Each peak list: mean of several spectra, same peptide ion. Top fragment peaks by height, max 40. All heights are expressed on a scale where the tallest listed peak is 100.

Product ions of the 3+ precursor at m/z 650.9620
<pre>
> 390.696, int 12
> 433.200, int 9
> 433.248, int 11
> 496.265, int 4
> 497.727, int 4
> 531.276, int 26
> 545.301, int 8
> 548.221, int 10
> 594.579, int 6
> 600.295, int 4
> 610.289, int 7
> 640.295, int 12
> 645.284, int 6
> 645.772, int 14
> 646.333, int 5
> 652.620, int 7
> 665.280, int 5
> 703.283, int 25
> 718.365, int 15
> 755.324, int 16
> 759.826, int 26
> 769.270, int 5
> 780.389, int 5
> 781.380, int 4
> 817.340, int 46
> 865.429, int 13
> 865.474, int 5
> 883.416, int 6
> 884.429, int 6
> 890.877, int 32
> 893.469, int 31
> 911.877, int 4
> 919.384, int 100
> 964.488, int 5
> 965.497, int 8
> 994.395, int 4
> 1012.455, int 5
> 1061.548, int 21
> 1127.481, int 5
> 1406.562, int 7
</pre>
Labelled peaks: 433.200 b4 | 497.727 y8-18(2+) | 640.295 y5 | 645.284 precursor-17(3+) | 645.772 y10(2+) | 703.283 y11(2+) | 755.324 y6 | 759.826 y12(2+) | 817.340 y13(2+) | 883.416 y7 | 884.429 y7 isotope | 890.877 y14(2+) | 919.384 y15(2+) | 1012.455 y8 | 1127.481 y9
Assignment: IGFDLDYDEKDTSYNR [0.99]
Modifications: none | Molecular formula: C85H123N21O32 | Share of listed intensity explained: 57%

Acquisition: The biological source of the sample is Zea mays. Fragmentation method: CID.